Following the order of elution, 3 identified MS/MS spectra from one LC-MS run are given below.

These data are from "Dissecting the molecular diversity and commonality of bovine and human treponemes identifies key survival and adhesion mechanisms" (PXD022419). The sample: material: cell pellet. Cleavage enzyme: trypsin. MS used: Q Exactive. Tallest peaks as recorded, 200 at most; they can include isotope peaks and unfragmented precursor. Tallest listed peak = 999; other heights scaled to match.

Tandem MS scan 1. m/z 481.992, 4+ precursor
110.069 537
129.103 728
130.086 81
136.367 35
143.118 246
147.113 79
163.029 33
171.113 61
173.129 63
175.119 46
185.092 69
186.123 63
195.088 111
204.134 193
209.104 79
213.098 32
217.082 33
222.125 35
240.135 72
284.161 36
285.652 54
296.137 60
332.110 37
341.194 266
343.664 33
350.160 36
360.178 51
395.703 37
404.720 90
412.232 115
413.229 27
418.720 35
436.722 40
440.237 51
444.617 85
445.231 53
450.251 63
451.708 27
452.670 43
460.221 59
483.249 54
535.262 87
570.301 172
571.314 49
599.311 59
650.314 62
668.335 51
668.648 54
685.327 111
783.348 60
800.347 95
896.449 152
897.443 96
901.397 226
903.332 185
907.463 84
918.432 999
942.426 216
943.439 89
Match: EKTGHTTVAVTDDGTAHGK (high)
PTMs: none
Matched intensity: 46%
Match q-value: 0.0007
Protein: Inosine-5'-monophosphate dehydrogenase (HMPREF9195_00838, A0AA87TFB7)
Position in protein: 124-142
Stretches of unproven order: K2-V10, G14-T15
Annotated peaks: 147.11 (y1) | 204.13 (y2) | 341.19 (y3) | 412.23 (y4) | 570.30 (y6) | 285.65 (y6^2+) | 685.33 (y7) | 800.35 (y8) | 901.40 (y9) | 599.31 (y18^3+) | 129.10 (y1-H2O) | 130.09 (y1-NH3) | 186.12 (y2-H2O) | 240.14 (b2-H2O) | 535.26 (b5-H2O) | 418.72 (b8-H2O^2+) | 907.46 (b9-H2O) | 296.14 (internal TGH) | 332.11 (internal TDD) | 110.07 (imm(H))

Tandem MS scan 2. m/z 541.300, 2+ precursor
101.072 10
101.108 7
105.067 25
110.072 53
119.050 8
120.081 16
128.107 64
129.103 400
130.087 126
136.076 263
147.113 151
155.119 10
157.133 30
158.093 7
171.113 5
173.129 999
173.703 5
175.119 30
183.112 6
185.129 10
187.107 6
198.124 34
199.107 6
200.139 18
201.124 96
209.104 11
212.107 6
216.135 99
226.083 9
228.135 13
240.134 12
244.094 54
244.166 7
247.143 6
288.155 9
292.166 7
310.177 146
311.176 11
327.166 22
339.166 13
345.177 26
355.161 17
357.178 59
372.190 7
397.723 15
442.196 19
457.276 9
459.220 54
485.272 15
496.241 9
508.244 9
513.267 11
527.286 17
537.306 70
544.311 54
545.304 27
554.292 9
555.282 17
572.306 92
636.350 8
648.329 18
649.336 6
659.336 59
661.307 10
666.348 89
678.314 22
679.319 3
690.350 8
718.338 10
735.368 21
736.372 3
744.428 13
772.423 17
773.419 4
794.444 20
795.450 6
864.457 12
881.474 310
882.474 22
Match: SISKENIYK (high)
PTMs: none
Matched intensity: 82%
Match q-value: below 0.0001
Protein: Xanthine permease (HMPREF9195_00174, A0AA87NTC7)
Position in protein: 2-10
Stretches of unproven order: S1-I2
Annotated peaks: 147.11 (y1) | 310.18 (y2) | 537.31 (y4) | 666.35 (y5) | 794.44 (y6) | 397.72 (y6^2+) | 881.47 (y7) | 201.12 (b2) | 288.16 (b3) | 659.34 (b6) | 772.42 (b7) | 129.10 (y1-H2O) | 130.09 (y1-NH3) | 292.17 (y2-H2O) | 864.46 (y7-NH3) | 183.11 (b2-H2O) | 527.29 (b5-H2O) | 173.13 (a2) | 744.43 (a7) | 198.12 (internal SK-H2O) | 200.14 (internal NI-CO) | 216.14 (internal SK) | 226.08 (internal EN-H2O) | 228.14 (internal NI) | 244.09 (internal EN) | 327.17 (internal SKE-H2O) | 339.17 (internal ENI-H2O) | 345.18 (internal SKE) | 357.18 (internal ENI) | 372.19 (internal KEN) | 459.22 (internal SKEN) | 485.27 (internal KENI) | 101.11 (imm(K)) | 136.08 (imm(Y)) | 795.45 (y6 isotope) | 882.47 (y7 isotope)

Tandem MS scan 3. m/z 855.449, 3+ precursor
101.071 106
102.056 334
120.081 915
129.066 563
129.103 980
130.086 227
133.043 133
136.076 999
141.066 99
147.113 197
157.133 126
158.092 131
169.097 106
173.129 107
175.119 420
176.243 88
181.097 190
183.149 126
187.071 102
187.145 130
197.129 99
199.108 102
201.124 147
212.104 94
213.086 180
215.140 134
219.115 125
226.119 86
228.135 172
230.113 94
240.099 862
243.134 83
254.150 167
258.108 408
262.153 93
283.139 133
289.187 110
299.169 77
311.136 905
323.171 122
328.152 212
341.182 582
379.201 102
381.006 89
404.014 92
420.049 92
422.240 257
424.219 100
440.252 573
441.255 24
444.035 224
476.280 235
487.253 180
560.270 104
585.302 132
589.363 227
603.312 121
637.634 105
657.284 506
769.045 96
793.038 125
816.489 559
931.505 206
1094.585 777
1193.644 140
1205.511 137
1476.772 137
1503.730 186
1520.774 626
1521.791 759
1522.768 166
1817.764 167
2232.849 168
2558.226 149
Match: EQALYPDKVPTEVYDNLISTIR (fairly high)
PTMs: none
Matched intensity: 41%
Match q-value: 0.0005
Protein: Oligopeptidase F (HMPREF9195_00828, A0AA87NN43)
Position in protein: 265-286
Stretches of unproven order: E1-Q2, A3-V9, P10-E12, N16-L17, S19-I21
Annotated peaks: 175.12 (y1) | 476.28 (y4) | 589.36 (y5) | 816.49 (y7) | 931.51 (y8) | 1094.59 (y9) | 1193.64 (y10) | 1520.77 (y13) | 258.11 (b2) | 158.09 (y1-NH3) | 240.10 (b2-H2O) | 311.14 (b3-H2O) | 424.22 (b4-H2O) | 102.06 (a1) | 230.11 (a2) | 341.18 (internal PDK) | 101.07 (imm(Q)) | 136.08 (imm(Y))